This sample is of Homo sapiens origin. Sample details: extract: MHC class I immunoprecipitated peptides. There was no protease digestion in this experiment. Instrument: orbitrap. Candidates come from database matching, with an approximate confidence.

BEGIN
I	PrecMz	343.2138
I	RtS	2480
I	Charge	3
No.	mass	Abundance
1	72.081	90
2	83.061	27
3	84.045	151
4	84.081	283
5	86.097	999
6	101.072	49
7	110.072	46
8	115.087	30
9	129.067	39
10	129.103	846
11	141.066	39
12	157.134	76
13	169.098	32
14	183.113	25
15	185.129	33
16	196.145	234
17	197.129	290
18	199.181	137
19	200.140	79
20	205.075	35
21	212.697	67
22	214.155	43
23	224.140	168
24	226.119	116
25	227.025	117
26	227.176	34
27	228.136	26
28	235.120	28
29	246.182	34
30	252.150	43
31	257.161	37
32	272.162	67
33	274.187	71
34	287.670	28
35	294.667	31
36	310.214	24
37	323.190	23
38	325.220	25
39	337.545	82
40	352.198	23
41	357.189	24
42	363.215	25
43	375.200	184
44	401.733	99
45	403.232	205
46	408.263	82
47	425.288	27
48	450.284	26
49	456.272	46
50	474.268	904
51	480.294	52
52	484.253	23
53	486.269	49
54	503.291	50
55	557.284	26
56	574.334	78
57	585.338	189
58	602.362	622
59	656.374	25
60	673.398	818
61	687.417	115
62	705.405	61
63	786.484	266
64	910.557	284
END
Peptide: QLLAKAERV - 99%
Formula: C45H82N14O13
Precursor mass error: +1.0 ppm
Bond coverage: 8 of 8
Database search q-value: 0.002
From protein: Caveolae-associated protein 3 (CAVIN3, Q969G5)
Residues: 80-88
Species: Homo sapiens
Order not shown by the fragments: none
Explained peaks: 274.187 y2 | 403.232 y3 | 474.268 y4 | 602.362 y5 | 673.398 y6 | 786.484 y7 | 450.284 y8²⁺ | 910.557 b8 | 257.161 y2-NH3 | 585.338 y5-NH3 | 656.374 y6-NH3 | 224.140 b2-H2O | 408.263 b4-H2O | 101.072 a1 | 214.155 a2 | 157.134 int(LA-CO) | 185.129 int(LA) | 199.181 int(LL-CO) | 200.140 int(AK) | 227.176 int(LL) | 357.189 int(AER) | 72.081 imm(V) | 84.045 imm(E-H2O) | 84.081 imm(K-NH3) | 86.097 imm(L/I)